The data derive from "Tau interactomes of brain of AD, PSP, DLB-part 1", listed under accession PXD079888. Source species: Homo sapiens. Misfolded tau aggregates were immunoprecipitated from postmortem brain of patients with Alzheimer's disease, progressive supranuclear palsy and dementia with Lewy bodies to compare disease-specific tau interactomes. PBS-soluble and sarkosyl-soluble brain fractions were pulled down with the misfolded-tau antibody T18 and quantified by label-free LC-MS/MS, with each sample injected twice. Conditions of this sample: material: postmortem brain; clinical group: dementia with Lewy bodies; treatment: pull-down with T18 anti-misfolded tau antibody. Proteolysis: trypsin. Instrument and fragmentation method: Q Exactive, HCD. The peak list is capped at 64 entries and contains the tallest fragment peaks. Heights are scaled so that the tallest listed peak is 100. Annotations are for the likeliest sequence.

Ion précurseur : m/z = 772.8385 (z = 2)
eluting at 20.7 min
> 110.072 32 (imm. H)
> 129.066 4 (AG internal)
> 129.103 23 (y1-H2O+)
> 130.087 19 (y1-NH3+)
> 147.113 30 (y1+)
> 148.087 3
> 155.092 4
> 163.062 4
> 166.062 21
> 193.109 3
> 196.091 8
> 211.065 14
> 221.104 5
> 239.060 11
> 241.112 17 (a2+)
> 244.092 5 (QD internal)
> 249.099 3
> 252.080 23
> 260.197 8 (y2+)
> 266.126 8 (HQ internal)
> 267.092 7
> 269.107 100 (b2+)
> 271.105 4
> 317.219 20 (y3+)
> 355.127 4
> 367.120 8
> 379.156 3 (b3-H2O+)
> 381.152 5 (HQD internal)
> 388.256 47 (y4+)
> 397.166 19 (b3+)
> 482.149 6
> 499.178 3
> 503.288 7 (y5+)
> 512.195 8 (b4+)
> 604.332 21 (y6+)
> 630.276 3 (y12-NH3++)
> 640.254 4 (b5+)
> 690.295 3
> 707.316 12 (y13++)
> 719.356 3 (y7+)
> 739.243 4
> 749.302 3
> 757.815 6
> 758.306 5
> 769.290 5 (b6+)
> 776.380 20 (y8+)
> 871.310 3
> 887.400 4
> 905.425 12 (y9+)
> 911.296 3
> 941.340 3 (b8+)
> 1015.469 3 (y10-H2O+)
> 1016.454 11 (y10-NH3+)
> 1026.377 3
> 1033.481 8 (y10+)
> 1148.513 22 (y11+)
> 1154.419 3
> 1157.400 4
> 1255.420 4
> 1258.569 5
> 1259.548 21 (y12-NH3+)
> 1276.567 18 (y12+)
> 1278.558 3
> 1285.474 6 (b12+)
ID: MHQDQEGDTDAGLK 0.99
PTMs: none
Precursor mass error: +3.3 ppm
Explained intensity: 74%
Species: Homo sapiens
Specificity: one end was not made by the enzyme
Residues the ladder does not order: none